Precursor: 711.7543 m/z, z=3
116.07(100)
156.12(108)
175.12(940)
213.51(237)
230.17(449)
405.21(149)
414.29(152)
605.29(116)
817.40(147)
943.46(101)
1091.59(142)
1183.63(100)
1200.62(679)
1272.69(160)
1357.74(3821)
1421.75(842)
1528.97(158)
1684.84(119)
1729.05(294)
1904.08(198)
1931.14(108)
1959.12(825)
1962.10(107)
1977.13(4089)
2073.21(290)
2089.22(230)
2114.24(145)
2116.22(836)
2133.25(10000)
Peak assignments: y1 175.12, y3 405.21, y5 605.29, y7 1091.59, b7 1528.97, b9 1729.05, b11 1959.12, a11 1931.14, parent 2133.25, whole tag 230.17
Ranking:
* [TMT6plex]-QK[TMT6plex]VVEK[TMT6plex]EAETER (highly likely)
PTMs: a TMT 6/10/11-plex tag on the N-terminus, a TMT 6/10/11-plex tag on K2 and a TMT 6/10/11-plex tag on K6; Chemical formula: C84[13C]12H164N21[15N]3O29; Error: +0.0 ppm; Cleavages seen: 4 of 11; Measured neutral mass: 2132.241 Da

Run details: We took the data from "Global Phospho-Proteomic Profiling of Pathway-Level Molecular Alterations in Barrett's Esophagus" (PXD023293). The sample was sourced from Homo sapiens. The sample: material: esophageal biopsy; multiplexed: Barrett's esophagus, paired adjacent normal and non-Barrett's control biopsies. Proteins were digested with trypsin. What were the spectra measured on? Q Exactive HF-X. Fragment peaks have been charge-reduced to 1+ wherever their charge could be determined.